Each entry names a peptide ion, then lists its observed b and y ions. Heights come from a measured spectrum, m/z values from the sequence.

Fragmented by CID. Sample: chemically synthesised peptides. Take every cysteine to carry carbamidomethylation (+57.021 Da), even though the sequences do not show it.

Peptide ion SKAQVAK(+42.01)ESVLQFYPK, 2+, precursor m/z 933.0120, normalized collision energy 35
287.171 ... 2 <b3>
407.229 ... 19 <y3>
415.230 ... 6 <b4>
486.261 ... 6 <b9 2+>
514.298 ... 12 <b5>
554.297 ... 13 <y4>
585.336 ... 9 <b6>
592.338 ... 4 <b11 2+>
640.848 ... 4 <y10 2+>
656.367 ... 4 <b12 2+>
682.356 ... 22 <y5>
725.901 ... 4 <y12 2+>
729.901 ... 4 <b13 2+>
755.441 ... 28 <b7>
789.930 ... 4 <y13 2+>
795.440 ... 34 <y6>
811.433 ... 10 <b14 2+>
825.448 ... 10 <y14 2+>
859.959 ... 5 <b15 2+>
884.484 ... 27 <b8>
889.496 ... 9 <y15 2+>
894.508 ... 13 <y7>
971.516 ... 8 <b9>
981.540 ... 51 <y8>
1070.584 ... 20 <b10>
1110.583 ... 60 <y9>
1183.668 ... 28 <b11>
1280.688 ... 58 <y10>
1311.727 ... 24 <b12>
1351.726 ... 100 <y11>
1450.794 ... 35 <y12>
1458.795 ... 30 <b13>
1578.853 ... 12 <y13>
1621.858 ... 59 <b14>
1649.890 ... 15 <y14>

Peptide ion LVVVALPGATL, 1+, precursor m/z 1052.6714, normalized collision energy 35
411.297 ... 1 <b4>
458.261 ... 95 <y5>
482.334 ... 13 <b5>
571.345 ... 23 <y6>
595.418 ... 69 <b6>
642.382 ... 10 <y7>
692.471 ... 4 <b7>
741.451 ... 9 <y8>
749.492 ... 7 <b8>
820.529 ... 96 <b9>
840.519 ... 7 <y9>
921.577 ... 100 <b10>
939.587 ... 24 <y10>

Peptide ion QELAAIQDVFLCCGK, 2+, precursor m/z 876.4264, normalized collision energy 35
364.165 ... 10 <y3>
371.193 ... 8 <b3>
442.230 ... 6 <b4>
499.725 ... 2 <y8 2+>
513.267 ... 10 <b5>
524.196 ... 38 <y4>
620.297 ... 4 <y10 2+>
626.351 ... 17 <b6>
637.280 ... 38 <y5>
655.815 ... 4 <y11 2+>
691.334 ... 2 <y12 2+>
747.876 ... 6 <y13 2+>
754.409 ... 10 <b7>
784.348 ... 67 <y6>
812.397 ... 8 <y14 2+>
883.416 ... 15 <y7>
968.505 ... 17 <b9>
998.443 ... 44 <y8>
1115.573 ... 12 <b10>
1126.502 ... 100 <y9>
1228.657 ... 12 <b11>
1239.586 ... 52 <y10>
1310.623 ... 42 <y11>
1381.660 ... 19 <y12>
1388.688 ... 6 <b12>
1494.744 ... 12 <y13>
1548.719 ... 2 <b13>

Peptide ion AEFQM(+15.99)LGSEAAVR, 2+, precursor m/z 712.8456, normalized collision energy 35
274.187 ... 9 <y2>
345.224 ... 14 <y3>
348.155 ... 4 <b3>
416.262 ... 20 <y4>
475.242 ... 2 <y9 2+>
476.214 ... 4 <b4>
539.271 ... 14 <y10 2+>
545.304 ... 14 <y5>
612.806 ... 100 <y11 2+>
623.249 ... 18 <b5>
632.336 ... 24 <y6>
677.327 ... 3 <y12 2+>
689.358 ... 96 <y7>
736.333 ... 22 <b6>
793.355 ... 8 <b7>
802.442 ... 46 <y8>
880.387 ... 6 <b8>
949.477 ... 45 <y9>
1009.430 ... 9 <b9>
1077.536 ... 9 <y10>
1080.467 ... 11 <b10>
1151.504 ... 10 <b11>
1224.604 ... 4 <y11>
1250.572 ... 23 <b12>

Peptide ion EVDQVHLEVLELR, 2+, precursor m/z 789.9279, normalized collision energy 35
288.203 ... 20 <y2>
344.145 ... 2 <b3>
417.246 ... 8 <y3>
472.204 ... 6 <b4>
504.795 ... 8 <y8 2+>
525.267 ... 3 <b9 2+>
530.330 ... 14 <y4>
554.330 ... 8 <y9 2+>
571.272 ... 7 <b5>
618.359 ... 11 <y10 2+>
629.398 ... 20 <y5>
646.330 ... 2 <b11 2+>
675.872 ... 37 <y11 2+>
708.331 ... 15 <b6>
725.407 ... 14 <y12 2+>
758.441 ... 42 <y6>
821.415 ... 16 <b7>
871.525 ... 44 <y7>
950.458 ... 11 <b8>
1008.584 ... 100 <y8>
1049.526 ... 10 <b9>
1107.652 ... 19 <y9>
1162.610 ... 7 <b10>
1235.711 ... 2 <y10>
1291.653 ... 14 <b11>
1350.738 ... 3 <y11>
1404.737 ... 3 <b12>

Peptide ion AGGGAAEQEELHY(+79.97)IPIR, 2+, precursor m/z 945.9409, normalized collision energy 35
314.146 ... 2 <b5>
385.256 ... 74 <y3>
498.340 ... 40 <y4>
514.226 ... 4 <b7>
625.302 ... 5 <y9 2+>
642.284 ... 7 <b8>
689.332 ... 1 <y10 2+>
697.275 ... 1 <b13 2+>
741.370 ... 62 <y5>
753.817 ... 11 <b14 2+>
771.327 ... 9 <b9>
789.372 ... 25 <y12 2+>
824.890 ... 7 <y13 2+>
853.401 ... 20 <y14 2+>
878.428 ... 93 <y6>
881.912 ... 80 <y15 2+>
900.369 ... 10 <b10>
910.422 ... 14 <y16 2+>
991.512 ... 44 <y7>
1013.453 ... 17 <b11>
1120.555 ... 15 <y8>
1150.512 ... 47 <b12>
1249.598 ... 15 <y9>
1377.656 ... 3 <y10>
1393.542 ... 53 <b13>
1506.699 ... 100 <y11>
1577.736 ... 5 <y12>
1716.763 ... 15 <b16>

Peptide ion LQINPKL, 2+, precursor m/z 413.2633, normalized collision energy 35
132.102 ... 3 <y1>
242.150 ... 54 <b2>
260.197 ... 2 <y2>
347.716 ... 22 <b6 2+>
355.234 ... 9 <b3>
356.721 ... 6 <y6 2+>
357.250 ... 18 <y3>
469.277 ... 9 <b4>
471.293 ... 18 <y4>
566.330 ... 1 <b5>
584.377 ... 100 <y5>
694.425 ... 7 <b6>
712.435 ... 6 <y6>

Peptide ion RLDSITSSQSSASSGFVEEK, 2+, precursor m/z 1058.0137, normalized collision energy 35
385.219 ... 15 <b3>
405.198 ... 5 <y3>
472.251 ... 7 <b4>
504.266 ... 7 <y4>
581.789 ... 5 <b11 2+>
585.336 ... 7 <b5>
617.307 ... 5 <b12 2+>
651.335 ... 5 <y5>
660.823 ... 7 <b13 2+>
671.810 ... 5 <y13 2+>
686.383 ... 7 <b6>
708.356 ... 10 <y6>
715.326 ... 5 <y14 2+>
773.415 ... 12 <b7>
795.388 ... 12 <y7>
822.392 ... 10 <y16 2+>
855.918 ... 2 <b17 2+>
860.447 ... 7 <b8>
882.420 ... 20 <y8>
920.440 ... 12 <b18 2+>
923.421 ... 5 <y18 2+>
953.457 ... 12 <y9>
979.963 ... 5 <y19 2+>
984.961 ... 7 <b19 2+>
988.506 ... 24 <b9>
1040.490 ... 100 <y10>
1075.538 ... 7 <b10>
1127.521 ... 12 <y11>
1162.570 ... 15 <b11>
1233.607 ... 24 <b12>
1255.580 ... 7 <y12>
1320.639 ... 20 <b13>
1342.612 ... 10 <y13>
1407.671 ... 10 <b14>
1429.644 ... 10 <y14>
1464.693 ... 12 <b15>
1530.692 ... 10 <y15>
1611.761 ... 17 <b16>
1643.776 ... 5 <y16>
1710.829 ... 20 <b17>
1730.808 ... 24 <y17>
1839.872 ... 22 <b18>
1968.915 ... 7 <b19>

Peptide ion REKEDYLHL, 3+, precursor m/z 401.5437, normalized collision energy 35
132.102 ... 6 <y1>
269.161 ... 14 <y2>
272.148 ... 10 <b4 2+>
273.158 ... 2 <y4 2+>
286.151 ... 11 <b2>
329.661 ... 28 <b5 2+>
330.671 ... 1 <y5 2+>
382.245 ... 10 <y3>
411.193 ... 2 <b6 2+>
414.246 ... 14 <b3>
459.240 ... 4 <y7 2+>
467.735 ... 15 <b7 2+>
536.265 ... 100 <b8 2+>
543.289 ... 3 <b4>
545.308 ... 32 <y4>
658.315 ... 3 <b5>
660.335 ... 8 <y5>
789.378 ... 1 <y6>
934.463 ... 2 <b7>